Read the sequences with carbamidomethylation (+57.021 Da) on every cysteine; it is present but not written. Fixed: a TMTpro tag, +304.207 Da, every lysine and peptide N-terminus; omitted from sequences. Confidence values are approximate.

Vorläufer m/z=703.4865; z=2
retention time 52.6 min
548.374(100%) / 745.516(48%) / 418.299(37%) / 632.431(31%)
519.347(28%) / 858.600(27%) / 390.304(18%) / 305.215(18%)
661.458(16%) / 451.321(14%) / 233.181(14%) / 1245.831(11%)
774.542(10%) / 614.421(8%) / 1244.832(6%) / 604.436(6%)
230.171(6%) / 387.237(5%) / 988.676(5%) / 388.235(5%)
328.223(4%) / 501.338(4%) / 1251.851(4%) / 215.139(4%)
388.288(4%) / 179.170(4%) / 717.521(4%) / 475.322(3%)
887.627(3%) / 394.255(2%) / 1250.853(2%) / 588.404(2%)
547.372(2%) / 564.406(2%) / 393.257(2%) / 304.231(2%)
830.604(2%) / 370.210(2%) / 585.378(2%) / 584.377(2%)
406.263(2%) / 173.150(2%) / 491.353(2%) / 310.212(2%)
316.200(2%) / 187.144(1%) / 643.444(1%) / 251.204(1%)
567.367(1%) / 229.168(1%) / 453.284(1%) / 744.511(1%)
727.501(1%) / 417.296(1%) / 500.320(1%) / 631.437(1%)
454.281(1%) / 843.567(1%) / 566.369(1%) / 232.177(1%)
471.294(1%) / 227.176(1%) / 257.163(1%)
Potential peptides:
1. ITILLPK, probability 99%
Modified residues: only the fixed ones | Chemical formula: C55[13C]14H122N10[15N]4O15 | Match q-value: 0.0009 | From protein: DNA-directed RNA polymerase III subunit RPC7-like (POLR3GL, Q9BT43) | Protein positions: 129-135 | Observed mass: 1404.958 Da | Order not shown by the fragments: none
Annotation:
548.374(100%) (y2) / 745.516(48%) (b4) / 418.299(37%) (b1) / 632.431(31%) (b3)
519.347(28%) (b2) / 858.600(27%) (b5) / 390.304(18%) (a1) / 305.215(18%) (tag ion)
661.458(16%) (y3) / 451.321(14%) (y1) / 233.181(14%) (unknown) / 1245.831(11%) (unknown)
774.542(10%) (y4) / 614.421(8%) (b3-H2O) / 1244.832(6%) (unknown) / 604.436(6%) (a3)
230.171(6%) (unknown) / 387.237(5%) (unknown) / 988.676(5%) (y6) / 388.235(5%) (unknown)
328.223(4%) (internal-TIL) / 501.338(4%) (b2-H2O) / 1251.851(4%) (unknown) / 215.139(4%) (internal-TI)
388.288(4%) (unknown) / 179.170(4%) (unknown) / 717.521(4%) (a4) / 475.322(3%) (unknown)
887.627(3%) (y5) / 394.255(2%) (unknown) / 1250.853(2%) (unknown) / 588.404(2%) (unknown)
547.372(2%) (unknown) / 564.406(2%) (unknown) / 393.257(2%) (unknown) / 304.231(2%) (unknown)
830.604(2%) (a5) / 370.210(2%) (unknown) / 585.378(2%) (unknown) / 584.377(2%) (unknown)
406.263(2%) (unknown) / 173.150(2%) (unknown) / 491.353(2%) (a2) / 310.212(2%) (internal-TIL-H2O)
316.200(2%) (unknown) / 187.144(1%) (internal-TI-CO) / 643.444(1%) (y3-H2O) / 251.204(1%) (unknown)
567.367(1%) (unknown) / 229.168(1%) (unknown) / 453.284(1%) (unknown) / 744.511(1%) (unknown)
727.501(1%) (b4-H2O) / 417.296(1%) (unknown) / 500.320(1%) (unknown) / 631.437(1%) (unknown)
454.281(1%) (unknown) / 843.567(1%) (unknown) / 566.369(1%) (unknown) / 232.177(1%) (unknown)
471.294(1%) (unknown) / 227.176(1%) (internal-IL) / 257.163(1%) (unknown)

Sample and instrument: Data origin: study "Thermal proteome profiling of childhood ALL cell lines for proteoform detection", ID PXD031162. In terms of species, the sample is from Homo sapiens. Conditions of this sample: material: cells; health: childhood B cell precursor acute lymphoblastic leukemia; extract: soluble protein after heat treatment; fraction: 56. The sample was digested using trypsin. Instrument and fragmentation method: Q Exactive HF, HCD.